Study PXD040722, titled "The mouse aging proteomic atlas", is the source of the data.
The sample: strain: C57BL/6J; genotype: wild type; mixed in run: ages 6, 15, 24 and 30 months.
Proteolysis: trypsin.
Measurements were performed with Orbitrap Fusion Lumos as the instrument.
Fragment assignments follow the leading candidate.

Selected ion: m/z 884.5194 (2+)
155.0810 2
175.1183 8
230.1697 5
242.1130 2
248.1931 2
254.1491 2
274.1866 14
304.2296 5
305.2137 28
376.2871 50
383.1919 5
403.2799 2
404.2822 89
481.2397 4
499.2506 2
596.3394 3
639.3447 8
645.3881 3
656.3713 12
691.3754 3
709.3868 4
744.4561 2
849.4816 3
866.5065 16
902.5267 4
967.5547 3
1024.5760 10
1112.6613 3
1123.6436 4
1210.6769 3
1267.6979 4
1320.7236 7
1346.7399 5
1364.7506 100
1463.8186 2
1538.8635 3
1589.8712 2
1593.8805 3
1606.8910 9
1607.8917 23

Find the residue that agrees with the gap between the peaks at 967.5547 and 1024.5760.
The two peaks differ by 57.0213; this matches glycine (G), residue mass 57.0215.

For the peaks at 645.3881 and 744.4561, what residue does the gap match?
The gap amounts to 99.0680; the matching residue is valine (V) at residue mass 99.0684.

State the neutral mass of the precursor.
Neutral mass = 2 × (m/z − 1.00728) = 1767.024 Da.

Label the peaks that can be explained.
  175.1183 y1 +R
  274.1866 y2 +V
  656.3713 y6
  866.5065 y8 +PL
  967.5547 y9 +T
  1024.5760 y10 +G
  1123.6436 y11 +V
  1210.6769 y12 +S
  1267.6979 y13 +G
  1364.7506 y14 +P
  404.2822 b1 +[TMTpro]-V
  645.3881 b4 +PGS
  744.4561 b5 +V
  902.5267 b7 +GT
  1112.6613 b9 +PL
  639.3447 y6-NH3
  849.4816 y8-NH3
  1346.7399 y14-H2O
  376.2871 a1
  155.0810 int(PG)
  242.1130 int(PGS)
  254.1491 int(PGV)
  383.1919 int(PGVE)
  499.2506 int(PGSVGT)
  305.2137 whole tag

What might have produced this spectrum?
[TMTpro]-VPGSVGTPLPGVEVR [99%]

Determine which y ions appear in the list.
y1, y2, y6, y8, y9, y10, y11, y12, y13 and y14.

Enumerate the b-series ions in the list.
b1, b4, b5, b7 and b9.

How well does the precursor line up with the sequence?
The calculated m/z equals 884.5180; accordingly, the error equals +1.5 ppm.